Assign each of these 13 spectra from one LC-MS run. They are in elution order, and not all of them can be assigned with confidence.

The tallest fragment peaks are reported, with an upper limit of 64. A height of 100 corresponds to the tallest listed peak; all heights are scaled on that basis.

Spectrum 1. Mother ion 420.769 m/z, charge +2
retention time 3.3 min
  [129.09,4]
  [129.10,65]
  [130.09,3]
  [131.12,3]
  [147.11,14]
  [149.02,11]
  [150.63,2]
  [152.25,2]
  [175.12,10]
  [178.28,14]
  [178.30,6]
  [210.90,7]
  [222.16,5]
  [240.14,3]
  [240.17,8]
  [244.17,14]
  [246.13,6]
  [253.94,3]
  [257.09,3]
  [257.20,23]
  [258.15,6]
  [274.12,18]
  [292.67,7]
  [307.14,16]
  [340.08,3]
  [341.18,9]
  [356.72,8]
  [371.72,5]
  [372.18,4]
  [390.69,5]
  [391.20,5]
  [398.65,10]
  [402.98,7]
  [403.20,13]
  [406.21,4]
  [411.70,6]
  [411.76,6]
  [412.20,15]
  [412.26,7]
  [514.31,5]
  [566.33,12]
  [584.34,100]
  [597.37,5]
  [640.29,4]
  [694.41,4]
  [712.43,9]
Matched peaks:
y1	147.11
y2	244.17
y6	584.34
y6^2	292.67
y7	712.43
y7^2	356.72
b2	257.20
b6	597.37
y1-18	129.10
y1-17	130.09
y6-18	566.33
b2-17	240.17
prec-18^2	411.76
prec-17^2	412.26
internal PAA	240.14
internal PAAT	341.18
Sequence: KKPAATPK
Posterior probability: 0.60
Lower-ranked matches: none

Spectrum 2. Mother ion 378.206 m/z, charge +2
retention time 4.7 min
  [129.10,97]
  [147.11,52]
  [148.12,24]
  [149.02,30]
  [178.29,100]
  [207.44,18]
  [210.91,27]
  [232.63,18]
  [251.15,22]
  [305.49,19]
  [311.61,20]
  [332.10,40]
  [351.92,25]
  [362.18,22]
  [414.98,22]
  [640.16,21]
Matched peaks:
y1	147.11
b2	251.15
y1-18	129.10
Sequence: HLSEAAK
Posterior probability: 0.45
Lower-ranked matches: none

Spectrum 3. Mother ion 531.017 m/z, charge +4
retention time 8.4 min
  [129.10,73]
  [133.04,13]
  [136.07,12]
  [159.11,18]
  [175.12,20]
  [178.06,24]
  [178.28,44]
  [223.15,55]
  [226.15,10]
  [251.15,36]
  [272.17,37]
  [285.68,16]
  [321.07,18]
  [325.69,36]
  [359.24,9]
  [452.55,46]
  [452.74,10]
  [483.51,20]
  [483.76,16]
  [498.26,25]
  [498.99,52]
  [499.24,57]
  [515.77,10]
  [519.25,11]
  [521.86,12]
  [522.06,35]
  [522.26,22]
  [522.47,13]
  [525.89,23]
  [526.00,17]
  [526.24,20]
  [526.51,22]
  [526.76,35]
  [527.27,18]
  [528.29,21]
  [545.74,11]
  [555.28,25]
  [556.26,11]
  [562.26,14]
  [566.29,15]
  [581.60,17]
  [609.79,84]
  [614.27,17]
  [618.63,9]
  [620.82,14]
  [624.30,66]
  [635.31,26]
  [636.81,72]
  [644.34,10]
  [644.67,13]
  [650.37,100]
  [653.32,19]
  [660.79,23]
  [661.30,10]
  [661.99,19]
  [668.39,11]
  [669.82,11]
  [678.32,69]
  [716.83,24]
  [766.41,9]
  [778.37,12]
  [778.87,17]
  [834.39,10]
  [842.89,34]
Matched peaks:
y10^2	609.79
y11^2	678.32
y11^3	452.55
y13^2	778.37
y13^3	519.25
y14^2	842.89
y14^3	562.26
y16^3	624.30
y17^3	661.99
b2	251.15
b5	566.29
b6	653.32
b7	766.41
y1-18	129.10
y11-17^2	669.82
y14-17^2	834.39
b6-18	635.31
b14-18^2	778.87
a2	223.15
prec-18^4	526.51
prec-17^4	526.76
Sequence: HISVESLHGNREQSDREK
Posterior probability: 0.90
Lower-ranked matches: none
Share of listed intensity explained: 41%

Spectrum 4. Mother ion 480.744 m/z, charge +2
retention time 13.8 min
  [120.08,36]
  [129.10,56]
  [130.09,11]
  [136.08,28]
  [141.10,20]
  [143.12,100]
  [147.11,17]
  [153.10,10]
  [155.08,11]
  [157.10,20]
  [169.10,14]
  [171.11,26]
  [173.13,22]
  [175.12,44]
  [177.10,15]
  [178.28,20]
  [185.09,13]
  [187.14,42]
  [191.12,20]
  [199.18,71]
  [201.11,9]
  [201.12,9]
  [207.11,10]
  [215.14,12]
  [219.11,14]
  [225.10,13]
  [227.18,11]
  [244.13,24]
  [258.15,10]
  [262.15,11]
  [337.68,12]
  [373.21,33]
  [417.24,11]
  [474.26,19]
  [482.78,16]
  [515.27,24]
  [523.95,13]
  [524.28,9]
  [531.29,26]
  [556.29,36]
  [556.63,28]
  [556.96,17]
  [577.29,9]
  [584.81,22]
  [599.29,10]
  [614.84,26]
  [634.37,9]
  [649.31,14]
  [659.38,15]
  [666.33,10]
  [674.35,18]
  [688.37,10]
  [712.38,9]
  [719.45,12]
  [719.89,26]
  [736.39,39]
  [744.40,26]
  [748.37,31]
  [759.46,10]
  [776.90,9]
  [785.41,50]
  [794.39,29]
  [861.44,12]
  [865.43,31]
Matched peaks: none made
Sequence: unidentified

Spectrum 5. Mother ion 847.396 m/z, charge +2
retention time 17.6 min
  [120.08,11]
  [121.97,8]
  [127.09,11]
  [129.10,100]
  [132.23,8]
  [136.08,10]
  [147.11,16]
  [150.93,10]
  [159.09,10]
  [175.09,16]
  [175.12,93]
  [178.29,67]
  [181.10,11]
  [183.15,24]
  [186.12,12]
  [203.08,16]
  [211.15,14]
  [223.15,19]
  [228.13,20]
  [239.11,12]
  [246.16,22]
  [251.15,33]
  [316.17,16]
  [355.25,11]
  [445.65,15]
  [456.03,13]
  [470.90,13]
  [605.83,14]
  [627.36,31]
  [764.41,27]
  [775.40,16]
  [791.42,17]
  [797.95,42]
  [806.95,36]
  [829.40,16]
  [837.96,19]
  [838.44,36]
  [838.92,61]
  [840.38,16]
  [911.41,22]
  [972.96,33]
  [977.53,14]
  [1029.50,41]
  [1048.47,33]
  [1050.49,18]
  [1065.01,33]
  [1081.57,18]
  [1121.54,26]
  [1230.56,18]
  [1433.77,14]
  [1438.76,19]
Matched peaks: none made
Sequence: no confident match

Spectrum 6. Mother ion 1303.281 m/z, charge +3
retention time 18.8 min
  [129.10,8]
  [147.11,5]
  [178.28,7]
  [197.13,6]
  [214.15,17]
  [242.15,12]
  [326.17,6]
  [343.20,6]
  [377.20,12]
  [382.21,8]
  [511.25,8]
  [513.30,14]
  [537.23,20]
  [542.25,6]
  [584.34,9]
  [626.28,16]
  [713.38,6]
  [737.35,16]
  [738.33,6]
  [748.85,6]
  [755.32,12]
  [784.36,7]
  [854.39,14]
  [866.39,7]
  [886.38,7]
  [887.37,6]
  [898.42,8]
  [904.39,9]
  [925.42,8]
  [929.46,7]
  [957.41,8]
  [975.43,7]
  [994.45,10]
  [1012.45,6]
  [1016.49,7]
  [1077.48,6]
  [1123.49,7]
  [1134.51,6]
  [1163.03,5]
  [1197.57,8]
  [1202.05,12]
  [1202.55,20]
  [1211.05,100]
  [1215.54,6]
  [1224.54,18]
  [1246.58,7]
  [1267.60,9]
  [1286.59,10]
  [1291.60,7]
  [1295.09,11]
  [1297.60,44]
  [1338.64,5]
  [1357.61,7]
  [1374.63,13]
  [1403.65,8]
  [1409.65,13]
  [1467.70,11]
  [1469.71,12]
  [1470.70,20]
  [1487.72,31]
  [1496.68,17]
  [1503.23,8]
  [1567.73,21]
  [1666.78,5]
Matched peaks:
y1	147.11
y3	377.20
y4	537.23
y6	737.35
y7	866.39
y8	994.45
y9	1123.49
y10	1224.54
y12	1409.65
y13	1496.68
y13^2	748.85
y14	1567.73
y14^2	784.36
y15	1666.78
y16^2	898.42
y19^2	1077.48
y22^2	1211.05
y23^2	1267.60
y25^2	1338.64
b2	242.15
b3	343.20
b8	904.39
b9	975.43
b13	1374.63
b14	1487.72
y1-18	129.10
y22-18^2	1202.05
y22-17^2	1202.55
b3-17	326.17
b5-17	542.25
b8-18	886.38
b8-17	887.37
b9-18	957.41
b11-17	1215.54
b13-17	1357.61
b14-18	1469.71
b14-17	1470.70
b23-18^2	1197.57
a2	214.15
prec-17^3	1297.60
internal PGLN	382.21
internal PGLNE	511.25
internal PGLNED	626.28
Sequence: QLTESSEEAKEAAIPGLNEDEVASGKTEQESLC[Carbamidomethyl]TEK
Posterior probability: 0.99
Lower-ranked matches: none
Share of listed intensity explained: 77%

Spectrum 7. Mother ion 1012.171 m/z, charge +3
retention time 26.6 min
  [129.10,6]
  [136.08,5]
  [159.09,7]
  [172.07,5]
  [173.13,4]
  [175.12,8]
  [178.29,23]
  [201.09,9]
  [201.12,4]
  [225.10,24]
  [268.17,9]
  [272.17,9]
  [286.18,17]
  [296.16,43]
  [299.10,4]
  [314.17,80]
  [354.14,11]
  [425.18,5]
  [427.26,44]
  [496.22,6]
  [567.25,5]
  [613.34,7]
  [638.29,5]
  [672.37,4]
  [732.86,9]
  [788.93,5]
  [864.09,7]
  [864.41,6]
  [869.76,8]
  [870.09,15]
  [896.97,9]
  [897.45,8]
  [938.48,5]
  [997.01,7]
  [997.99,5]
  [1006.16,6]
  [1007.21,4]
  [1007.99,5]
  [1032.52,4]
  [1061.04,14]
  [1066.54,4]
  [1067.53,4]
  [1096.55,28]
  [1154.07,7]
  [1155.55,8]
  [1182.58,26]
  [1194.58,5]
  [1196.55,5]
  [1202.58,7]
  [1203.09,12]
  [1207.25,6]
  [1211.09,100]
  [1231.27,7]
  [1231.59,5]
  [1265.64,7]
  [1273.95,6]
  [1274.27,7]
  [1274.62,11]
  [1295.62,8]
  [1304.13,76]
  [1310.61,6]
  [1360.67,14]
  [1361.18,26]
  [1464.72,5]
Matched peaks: none made
Sequence: unassigned

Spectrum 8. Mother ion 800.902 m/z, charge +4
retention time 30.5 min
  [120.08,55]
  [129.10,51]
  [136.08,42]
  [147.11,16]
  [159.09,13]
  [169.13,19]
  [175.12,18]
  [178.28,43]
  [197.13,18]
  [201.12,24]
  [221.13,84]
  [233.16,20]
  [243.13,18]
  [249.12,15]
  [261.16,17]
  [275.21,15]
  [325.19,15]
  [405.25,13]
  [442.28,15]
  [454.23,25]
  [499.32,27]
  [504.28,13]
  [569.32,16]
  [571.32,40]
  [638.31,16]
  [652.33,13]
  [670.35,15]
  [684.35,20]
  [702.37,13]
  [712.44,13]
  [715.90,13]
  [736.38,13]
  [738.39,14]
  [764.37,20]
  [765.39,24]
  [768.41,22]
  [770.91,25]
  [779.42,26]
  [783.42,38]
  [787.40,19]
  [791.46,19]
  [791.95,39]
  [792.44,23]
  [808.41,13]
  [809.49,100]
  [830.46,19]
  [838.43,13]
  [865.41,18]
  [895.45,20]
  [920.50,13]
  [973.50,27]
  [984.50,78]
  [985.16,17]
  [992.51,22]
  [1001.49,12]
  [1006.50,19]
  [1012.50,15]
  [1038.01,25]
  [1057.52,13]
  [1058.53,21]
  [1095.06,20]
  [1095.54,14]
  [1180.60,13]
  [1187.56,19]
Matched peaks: none made
Sequence: unidentified

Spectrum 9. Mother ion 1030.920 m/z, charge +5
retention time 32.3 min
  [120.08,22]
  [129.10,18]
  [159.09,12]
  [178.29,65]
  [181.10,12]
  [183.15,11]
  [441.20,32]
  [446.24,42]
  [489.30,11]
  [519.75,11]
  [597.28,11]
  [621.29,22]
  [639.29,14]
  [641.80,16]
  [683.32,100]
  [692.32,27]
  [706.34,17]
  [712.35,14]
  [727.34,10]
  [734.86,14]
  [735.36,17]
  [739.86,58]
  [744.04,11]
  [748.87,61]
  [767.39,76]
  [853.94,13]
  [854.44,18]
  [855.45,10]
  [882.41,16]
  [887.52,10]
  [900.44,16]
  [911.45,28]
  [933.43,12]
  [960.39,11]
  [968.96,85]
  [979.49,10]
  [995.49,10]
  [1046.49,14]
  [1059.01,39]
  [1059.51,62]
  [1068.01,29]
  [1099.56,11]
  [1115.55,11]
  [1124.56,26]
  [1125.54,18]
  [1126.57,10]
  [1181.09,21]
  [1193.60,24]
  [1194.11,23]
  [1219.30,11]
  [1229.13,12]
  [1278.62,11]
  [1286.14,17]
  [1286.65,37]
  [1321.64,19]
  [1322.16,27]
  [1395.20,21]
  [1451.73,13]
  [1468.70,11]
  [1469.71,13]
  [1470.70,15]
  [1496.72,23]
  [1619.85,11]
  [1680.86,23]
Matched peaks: none made
Sequence: no confident match

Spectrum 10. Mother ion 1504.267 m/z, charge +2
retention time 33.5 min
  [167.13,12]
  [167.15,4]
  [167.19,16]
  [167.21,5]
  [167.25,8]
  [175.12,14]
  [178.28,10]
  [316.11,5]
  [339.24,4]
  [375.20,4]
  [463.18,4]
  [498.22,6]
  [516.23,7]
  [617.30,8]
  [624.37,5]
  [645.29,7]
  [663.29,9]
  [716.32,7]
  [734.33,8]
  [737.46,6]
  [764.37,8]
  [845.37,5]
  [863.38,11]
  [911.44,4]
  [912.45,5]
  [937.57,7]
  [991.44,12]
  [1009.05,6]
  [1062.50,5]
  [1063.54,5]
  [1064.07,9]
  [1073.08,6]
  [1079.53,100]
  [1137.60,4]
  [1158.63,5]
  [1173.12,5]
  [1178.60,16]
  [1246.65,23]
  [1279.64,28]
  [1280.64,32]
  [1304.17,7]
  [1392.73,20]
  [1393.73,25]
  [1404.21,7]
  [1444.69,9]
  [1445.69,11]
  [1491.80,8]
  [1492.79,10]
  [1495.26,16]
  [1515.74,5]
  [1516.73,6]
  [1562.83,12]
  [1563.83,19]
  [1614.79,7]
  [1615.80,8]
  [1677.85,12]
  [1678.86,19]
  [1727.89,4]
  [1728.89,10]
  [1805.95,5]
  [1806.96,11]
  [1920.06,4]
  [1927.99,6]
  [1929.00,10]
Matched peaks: none made
Sequence: no peptide assigned
A peptide near this m/z would explain some peaks: SLAEDFAEQPIKDAVITVPAFFNQAER, charge 2, m/z 1503.77; its peaks: y1 175.12, y3 375.20, b5 516.23, y5 617.30, b6 663.29, b7 734.33, y6 764.37, b8 863.38, y7 911.44, b9 991.44, y9 1079.53, y10 1178.60, y11 1279.64, y12 1392.73, b13 1444.69, y13 1491.80, b14 1515.74, y14 1562.83, y15 1677.85, b16 1727.89, y16 1805.95, b18 1927.99

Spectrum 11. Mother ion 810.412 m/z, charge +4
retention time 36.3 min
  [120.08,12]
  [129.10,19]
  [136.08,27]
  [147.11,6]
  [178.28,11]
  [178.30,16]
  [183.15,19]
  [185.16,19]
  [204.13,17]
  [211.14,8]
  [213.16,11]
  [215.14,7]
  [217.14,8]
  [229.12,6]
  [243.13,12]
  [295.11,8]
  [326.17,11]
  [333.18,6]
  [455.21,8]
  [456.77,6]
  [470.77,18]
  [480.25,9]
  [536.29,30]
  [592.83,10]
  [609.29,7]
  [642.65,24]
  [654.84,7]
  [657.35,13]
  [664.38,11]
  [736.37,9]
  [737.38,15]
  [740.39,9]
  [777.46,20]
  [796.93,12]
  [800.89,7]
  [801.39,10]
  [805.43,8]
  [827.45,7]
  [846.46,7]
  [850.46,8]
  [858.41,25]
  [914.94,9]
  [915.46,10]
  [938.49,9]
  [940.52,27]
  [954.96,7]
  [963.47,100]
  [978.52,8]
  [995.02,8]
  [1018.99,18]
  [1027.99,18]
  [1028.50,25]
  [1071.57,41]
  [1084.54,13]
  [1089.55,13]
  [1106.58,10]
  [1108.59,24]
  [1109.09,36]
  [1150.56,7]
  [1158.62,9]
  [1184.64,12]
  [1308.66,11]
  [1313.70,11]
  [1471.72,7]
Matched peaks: none made
Sequence: unidentified

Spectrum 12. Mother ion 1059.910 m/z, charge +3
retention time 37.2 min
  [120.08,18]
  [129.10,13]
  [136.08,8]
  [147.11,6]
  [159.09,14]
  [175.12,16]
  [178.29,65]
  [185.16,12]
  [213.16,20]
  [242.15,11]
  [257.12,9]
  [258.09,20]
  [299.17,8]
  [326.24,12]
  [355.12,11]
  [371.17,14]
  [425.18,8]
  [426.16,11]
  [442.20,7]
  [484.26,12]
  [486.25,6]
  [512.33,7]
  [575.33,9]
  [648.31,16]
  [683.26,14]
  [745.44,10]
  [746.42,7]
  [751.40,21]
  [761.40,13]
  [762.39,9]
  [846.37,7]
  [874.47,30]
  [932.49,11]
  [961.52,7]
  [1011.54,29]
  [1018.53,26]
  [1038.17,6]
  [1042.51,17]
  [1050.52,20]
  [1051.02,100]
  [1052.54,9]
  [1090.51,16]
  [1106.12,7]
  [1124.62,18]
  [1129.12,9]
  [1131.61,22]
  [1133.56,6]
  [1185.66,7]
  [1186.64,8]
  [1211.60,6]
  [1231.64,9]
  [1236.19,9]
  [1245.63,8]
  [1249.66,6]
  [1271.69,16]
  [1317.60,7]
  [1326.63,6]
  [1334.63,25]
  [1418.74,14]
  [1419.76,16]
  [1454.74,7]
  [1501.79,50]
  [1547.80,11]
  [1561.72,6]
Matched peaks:
y1	147.11
y5	575.33
y9	961.52
y10	1018.53
y14	1501.79
y14^2	751.40
b2	242.15
b3	299.17
b7	745.44
b10	1131.61
b23^2	1245.63
y1-18	129.10
internal PC[Carbamidomethyl]I	371.17
internal PC[Carbamidomethyl]IL	484.26
internal KEEV	486.25
F immonium	120.08
Y immonium	136.08
Sequence: IQGLYGIKEEVFLSVPC[Carbamidomethyl]ILGESGISDIIK
Posterior probability: 0.90
Lower-ranked matches: none
Share of listed intensity explained: 26%

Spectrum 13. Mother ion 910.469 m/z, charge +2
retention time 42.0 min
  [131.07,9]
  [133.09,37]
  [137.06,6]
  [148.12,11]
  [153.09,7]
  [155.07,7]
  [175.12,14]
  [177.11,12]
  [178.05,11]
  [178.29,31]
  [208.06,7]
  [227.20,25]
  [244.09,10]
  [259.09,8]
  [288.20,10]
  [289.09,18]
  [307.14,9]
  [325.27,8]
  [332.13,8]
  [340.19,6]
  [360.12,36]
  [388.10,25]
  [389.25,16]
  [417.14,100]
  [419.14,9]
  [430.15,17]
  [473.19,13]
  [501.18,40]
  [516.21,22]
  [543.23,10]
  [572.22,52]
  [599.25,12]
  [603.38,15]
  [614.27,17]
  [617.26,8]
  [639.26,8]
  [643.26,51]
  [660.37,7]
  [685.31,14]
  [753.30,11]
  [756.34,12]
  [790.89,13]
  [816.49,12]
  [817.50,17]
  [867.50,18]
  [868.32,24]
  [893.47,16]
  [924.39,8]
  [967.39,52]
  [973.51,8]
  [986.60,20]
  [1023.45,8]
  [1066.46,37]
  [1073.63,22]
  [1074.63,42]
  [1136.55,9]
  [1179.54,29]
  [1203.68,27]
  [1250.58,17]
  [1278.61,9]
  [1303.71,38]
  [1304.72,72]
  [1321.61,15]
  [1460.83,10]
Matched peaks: none made
Sequence: no reliable match

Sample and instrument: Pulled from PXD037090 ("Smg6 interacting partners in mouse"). The biological material was derived from Mus musculus. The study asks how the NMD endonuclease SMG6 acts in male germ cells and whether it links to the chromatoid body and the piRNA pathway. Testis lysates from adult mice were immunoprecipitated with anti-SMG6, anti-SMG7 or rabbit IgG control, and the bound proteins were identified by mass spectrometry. Conditions of this sample: material: chromatoid body from testis; genotype: Smg6 germ-cell conditional knockout (Ngn3-Cre); extract: DDX4 immunoprecipitation (chromatoid body isolation). The proteins had been digested by trypsin. The measurements used LTQ Orbitrap Elite as the mass spectrometer and HCD for fragmentation.